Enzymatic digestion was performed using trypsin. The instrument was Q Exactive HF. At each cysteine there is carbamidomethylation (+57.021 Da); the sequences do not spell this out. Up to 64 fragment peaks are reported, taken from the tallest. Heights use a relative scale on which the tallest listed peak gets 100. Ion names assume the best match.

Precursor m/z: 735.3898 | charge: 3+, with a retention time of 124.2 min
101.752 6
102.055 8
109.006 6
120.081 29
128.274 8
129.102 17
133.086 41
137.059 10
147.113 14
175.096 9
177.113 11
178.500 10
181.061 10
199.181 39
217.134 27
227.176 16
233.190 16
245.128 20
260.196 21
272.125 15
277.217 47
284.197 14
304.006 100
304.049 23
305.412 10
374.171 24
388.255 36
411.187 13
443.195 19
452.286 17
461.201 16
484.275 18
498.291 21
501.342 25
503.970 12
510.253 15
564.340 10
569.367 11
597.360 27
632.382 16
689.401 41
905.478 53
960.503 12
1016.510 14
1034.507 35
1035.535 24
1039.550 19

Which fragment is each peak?
y(1)+ (147.113) | y(2)+ (260.196) | y(4)+ (388.255) | y(5)+ (501.342) | y(6)+ (632.382) | y(7)+ (689.401) | y(9)+ (905.478) | y(10)+ (1034.507) | b(2)+ (227.176) | b(3)+ (284.197) | b(5)+ (498.291) | b(6)+ (597.360) | y(1)-H2O+ (129.102) | y(10)-H2O+ (1016.510) | b(10)-H2O+ (1039.550) | a(2)+ (199.181) | a(6)+ (569.367) | internal PF-CO (217.134) | internal PF (245.128) | internal GVD (272.125) | internal PFE (374.171) | internal PFES (461.201) | Imm-E (102.055) | Imm-F (120.081)

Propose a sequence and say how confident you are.
ILGVDVPFESLESEGMLGALK
Confidence in the match: 0.99